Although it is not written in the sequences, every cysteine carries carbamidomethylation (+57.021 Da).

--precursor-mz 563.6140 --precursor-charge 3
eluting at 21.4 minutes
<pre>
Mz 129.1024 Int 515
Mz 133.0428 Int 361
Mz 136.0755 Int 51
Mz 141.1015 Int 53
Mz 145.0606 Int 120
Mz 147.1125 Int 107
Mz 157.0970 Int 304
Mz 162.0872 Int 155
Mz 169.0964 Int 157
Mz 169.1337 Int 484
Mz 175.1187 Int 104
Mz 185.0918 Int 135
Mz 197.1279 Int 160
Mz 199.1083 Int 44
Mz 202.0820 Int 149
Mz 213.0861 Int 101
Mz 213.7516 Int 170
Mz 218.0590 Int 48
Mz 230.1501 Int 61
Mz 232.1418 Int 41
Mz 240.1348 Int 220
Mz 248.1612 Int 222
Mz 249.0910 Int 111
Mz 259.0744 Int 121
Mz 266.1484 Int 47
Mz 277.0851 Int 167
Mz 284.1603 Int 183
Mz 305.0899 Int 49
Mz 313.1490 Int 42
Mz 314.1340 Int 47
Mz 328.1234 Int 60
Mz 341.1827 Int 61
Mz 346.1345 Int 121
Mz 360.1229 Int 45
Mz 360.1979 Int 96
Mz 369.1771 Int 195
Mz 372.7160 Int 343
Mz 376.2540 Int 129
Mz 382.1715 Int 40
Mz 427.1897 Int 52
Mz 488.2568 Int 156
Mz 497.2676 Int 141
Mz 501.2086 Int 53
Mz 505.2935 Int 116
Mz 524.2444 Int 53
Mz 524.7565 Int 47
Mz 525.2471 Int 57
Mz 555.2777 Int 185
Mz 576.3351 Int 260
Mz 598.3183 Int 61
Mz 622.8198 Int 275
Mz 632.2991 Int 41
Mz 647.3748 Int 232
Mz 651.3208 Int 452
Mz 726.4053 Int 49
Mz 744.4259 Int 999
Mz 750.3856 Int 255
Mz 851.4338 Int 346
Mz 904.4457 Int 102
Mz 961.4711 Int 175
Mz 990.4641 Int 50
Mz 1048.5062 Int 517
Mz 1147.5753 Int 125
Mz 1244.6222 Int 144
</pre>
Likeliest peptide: VGSNSPVSGCPAAEKTK (prob. 0.99)
Modified residues: only the fixed ones
Molecular formula: C69H117N21O26S
Calculated monoisotopic mass: 1687.8199 Da
Precursor error: +0.1 ppm
Intensity explained: 72%
Cleavages seen: 13 of 16
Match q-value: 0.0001
Source protein: Reelin (DPMN_004902, A0A9D4RW06)
Residues: 890-906
Measured neutral mass: 1687.820 Da
Fragment matches:
<pre>
Mz 129.1024 Int 515 = a2
Mz 133.0428 Int 361 = imm(C(cam))
Mz 136.0755 Int 51 = n/a
Mz 141.1015 Int 53 = internal-PA-CO
Mz 145.0606 Int 120 = internal-GS
Mz 147.1125 Int 107 = y1
Mz 157.0970 Int 304 = b2
Mz 162.0872 Int 155 = n/a
Mz 169.0964 Int 157 = internal-PA
Mz 169.1337 Int 484 = internal-PV-CO
Mz 175.1187 Int 104 = n/a
Mz 185.0918 Int 135 = internal-SP
Mz 197.1279 Int 160 = internal-PV
Mz 199.1083 Int 44 = n/a
Mz 202.0820 Int 149 = internal-SN
Mz 213.0861 Int 101 = n/a
Mz 213.7516 Int 170 = n/a
Mz 218.0590 Int 48 = internal-GC
Mz 230.1501 Int 61 = y2-H2O
Mz 232.1418 Int 41 = n/a
Mz 240.1348 Int 220 = internal-PAA
Mz 248.1612 Int 222 = y2
Mz 249.0910 Int 111 = n/a
Mz 259.0744 Int 121 = n/a
Mz 266.1484 Int 47 = internal-SPV-H2O
Mz 277.0851 Int 167 = n/a
Mz 284.1603 Int 183 = internal-SPV
Mz 305.0899 Int 49 = internal-SGC
Mz 313.1490 Int 42 = n/a
Mz 314.1340 Int 47 = n/a
Mz 328.1234 Int 60 = n/a
Mz 341.1827 Int 61 = internal-PVSG
Mz 346.1345 Int 121 = internal-GSNS
Mz 360.1229 Int 45 = n/a
Mz 360.1979 Int 96 = n/a
Mz 369.1771 Int 195 = internal-PAAE
Mz 372.7160 Int 343 = y7++
Mz 376.2540 Int 129 = y3
Mz 382.1715 Int 40 = n/a
Mz 427.1897 Int 52 = b5-H2O
Mz 488.2568 Int 156 = n/a
Mz 497.2676 Int 141 = internal-PAAEK
Mz 501.2086 Int 53 = internal-PVSGC
Mz 505.2935 Int 116 = y4
Mz 524.2444 Int 53 = b6-H2O
Mz 524.7565 Int 47 = y10++
Mz 525.2471 Int 57 = n/a
Mz 555.2777 Int 185 = n/a
Mz 576.3351 Int 260 = y5
Mz 598.3183 Int 61 = internal-PAAEKT
Mz 622.8198 Int 275 = y12++
Mz 632.2991 Int 41 = n/a
Mz 647.3748 Int 232 = y6
Mz 651.3208 Int 452 = n/a
Mz 726.4053 Int 49 = y7-H2O
Mz 744.4259 Int 999 = y7
Mz 750.3856 Int 255 = n/a
Mz 851.4338 Int 346 = n/a
Mz 904.4457 Int 102 = y8
Mz 961.4711 Int 175 = y9
Mz 990.4641 Int 50 = n/a
Mz 1048.5062 Int 517 = y10
Mz 1147.5753 Int 125 = y11
Mz 1244.6222 Int 144 = y12
</pre>

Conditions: Taxonomy: Dreissena polymorpha. Protease used: trypsin. Acquisition instrument: Q Exactive HF.